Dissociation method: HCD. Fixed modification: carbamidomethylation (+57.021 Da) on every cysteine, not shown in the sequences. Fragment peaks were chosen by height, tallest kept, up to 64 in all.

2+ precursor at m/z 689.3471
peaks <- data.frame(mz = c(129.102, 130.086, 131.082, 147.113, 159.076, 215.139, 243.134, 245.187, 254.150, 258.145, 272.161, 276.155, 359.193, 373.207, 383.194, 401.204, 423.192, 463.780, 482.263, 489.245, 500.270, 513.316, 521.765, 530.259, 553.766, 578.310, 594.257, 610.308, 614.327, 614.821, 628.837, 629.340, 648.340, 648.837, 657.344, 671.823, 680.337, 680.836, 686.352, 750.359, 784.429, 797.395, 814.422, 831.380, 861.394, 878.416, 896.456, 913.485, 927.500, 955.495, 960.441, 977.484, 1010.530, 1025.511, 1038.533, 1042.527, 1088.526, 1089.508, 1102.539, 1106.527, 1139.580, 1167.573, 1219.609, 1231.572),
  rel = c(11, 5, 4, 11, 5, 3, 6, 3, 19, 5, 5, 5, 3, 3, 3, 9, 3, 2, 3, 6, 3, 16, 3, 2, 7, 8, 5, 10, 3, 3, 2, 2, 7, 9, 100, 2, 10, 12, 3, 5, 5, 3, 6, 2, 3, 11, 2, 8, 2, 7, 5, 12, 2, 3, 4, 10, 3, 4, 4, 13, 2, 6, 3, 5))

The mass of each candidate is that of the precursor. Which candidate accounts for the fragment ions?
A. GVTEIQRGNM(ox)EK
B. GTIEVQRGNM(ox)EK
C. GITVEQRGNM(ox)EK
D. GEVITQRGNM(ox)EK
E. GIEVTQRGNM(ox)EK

The answer is GTIEVQRGNM(ox)EK, option B. b and y ions matched: 12 for A, 20 for B, 14 for C, 11 for D and 11 for E.

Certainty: near certain, 99%
Peak annotations: y1-18 = 129.10, y1-17 = 130.09, a2 = 131.08, y1 = 147.11, b2 = 159.08, internal TI = 215.14, internal IE = 243.13, b3-18 = 254.15, y2-18 = 258.15, b3 = 272.16, y2 = 276.16, y3-64 = 359.19, a4 = 373.21, b4-18 = 383.19, b4 = 401.20, y3 = 423.19, b5-18 = 482.26, y8^2 = 489.25, b5 = 500.27, y9-64^2 = 521.77, y5-64 = 530.26, y9^2 = 553.77, y10-64^2 = 578.31, y5 = 594.26, y10^2 = 610.31, p-64^2 = 657.34, p-18^2 = 680.34, p-17^2 = 680.84, y6 = 750.36, b7 = 784.43, y7-64 = 814.42, y7-17 = 861.39, y7 = 878.42, y8-64 = 913.49, a9 = 927.50, b9 = 955.50, y8 = 977.48, b10-64 = 1038.53, y9-64 = 1042.53, y9-18 = 1088.53, y9-17 = 1089.51, b10 = 1102.54, y9 = 1106.53, b11-64 = 1167.57, y10 = 1219.61, b11 = 1231.57